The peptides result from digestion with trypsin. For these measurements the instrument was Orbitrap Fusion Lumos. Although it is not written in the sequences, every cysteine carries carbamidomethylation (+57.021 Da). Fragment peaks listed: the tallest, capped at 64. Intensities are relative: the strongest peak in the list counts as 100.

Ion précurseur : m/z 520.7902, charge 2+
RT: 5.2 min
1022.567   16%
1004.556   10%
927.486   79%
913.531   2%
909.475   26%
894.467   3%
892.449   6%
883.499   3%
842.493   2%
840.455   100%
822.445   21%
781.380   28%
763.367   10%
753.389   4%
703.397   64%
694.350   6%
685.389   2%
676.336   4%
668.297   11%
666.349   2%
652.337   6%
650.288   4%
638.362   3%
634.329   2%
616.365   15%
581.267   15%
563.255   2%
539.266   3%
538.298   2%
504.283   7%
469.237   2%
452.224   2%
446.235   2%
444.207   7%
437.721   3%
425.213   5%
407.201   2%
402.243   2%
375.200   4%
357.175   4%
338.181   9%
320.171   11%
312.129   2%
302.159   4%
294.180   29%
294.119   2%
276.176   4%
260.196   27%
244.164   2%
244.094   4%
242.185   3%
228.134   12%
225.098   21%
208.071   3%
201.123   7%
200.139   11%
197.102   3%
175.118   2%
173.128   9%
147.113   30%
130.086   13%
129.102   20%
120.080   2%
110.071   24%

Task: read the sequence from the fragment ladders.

Neutral precursor mass: 1039.566 Da, from m/z 520.7902 at charge 2+.

y series | from C-terminus | start H2O + H+ (19.018):
y1 147.113: +128.095 = K
y2 260.196: +113.083 = L/I
y 616.365: +356.169 = unidentified residues
y 703.397: +87.032 = S
y 840.455: +137.058 = H
y 927.486: +87.031 = S
From the end of the y ladder to the whole peptide (MH+): 113.09 = L/I

b series from the N-terminal end, starting value H+ (1.007):
b2 201.123: +200.116 = a gap that may be L/I + S, or T + V (this step gives no order)
b3 338.181: +137.058 = H
b4 425.213: +87.032 = S
b5 538.298: +113.085 = L/I
b6 652.337: +114.039 = N
b7 781.380: +129.043 = E
b8 894.467: +113.087 = L/I
End of the b ladder to MH+ - H2O: 128.10 = K

The matching sequence is ISHSLNELK, which has a calculated mass of 1039.566 Da. Note that the steps do not separate L from I.

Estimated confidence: confident, 99%
Identified fragments: y1 = 147.113; y2 = 260.196; y5 = 616.365; y6 = 703.397; y7 = 840.455; y8 = 927.486; b2 = 201.123; b3 = 338.181; b4 = 425.213; b5 = 538.298; b6 = 652.337; b7 = 781.380; b8 = 894.467; y1-H2O = 129.102; y1-NH3 = 130.086; y2-H2O = 242.185; y6-H2O = 685.389; y7-H2O = 822.445; y8-H2O = 909.475; b3-H2O = 320.171; b4-H2O = 407.201; b6-H2O = 634.329; b7-H2O = 763.367; a2 = 173.128; a7 = 753.389; int. SH-CO = 197.102; int. LN-CO = 200.139; int. SH = 225.098; int. LN = 228.134; int. NE = 244.094; int. SHS-H2O = 294.119; int. SHS = 312.129; int. LNE = 357.175; int. SLNE = 444.207; int. HSLN = 452.224; Imm-H = 110.071